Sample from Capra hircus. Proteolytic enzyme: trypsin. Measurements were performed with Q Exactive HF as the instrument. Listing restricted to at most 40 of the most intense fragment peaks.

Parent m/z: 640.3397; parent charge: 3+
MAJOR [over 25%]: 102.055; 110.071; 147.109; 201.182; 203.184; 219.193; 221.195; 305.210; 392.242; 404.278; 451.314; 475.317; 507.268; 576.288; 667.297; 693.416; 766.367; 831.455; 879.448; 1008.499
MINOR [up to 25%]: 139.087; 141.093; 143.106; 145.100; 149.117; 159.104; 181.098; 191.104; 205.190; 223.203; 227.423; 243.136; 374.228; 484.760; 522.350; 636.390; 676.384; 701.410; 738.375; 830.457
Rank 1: [+304.2054]-SN[+0.9840]C[+57.0215]VLEAFGNAK[+304.2054]
Reliability: 99%
Modifications: an iTRAQ 8-plex tag on the N-terminus, deamidation on N2, carbamidomethylation on C3 and an iTRAQ 8-plex tag on K12 | Chemical formula: C69[13C]14H135N21[15N]2O26S | Theoretical neutral mass: 1918.0080 Da | Precursor error: -5.6 ppm | Bond coverage: 10 of 11 | Neutral mass: 1917.997 Da | Residues whose order the peaks leave open: A7-F8
Identified fragments:
766.367 b4
667.297 b3
507.268 b2
451.314 y1
693.416 y4
879.448 b5
102.055 imm(E)
1008.499 b6
305.210 cleaved tag
392.242 b1
522.350 y2
738.375 a4
676.384 y4-17
636.390 y3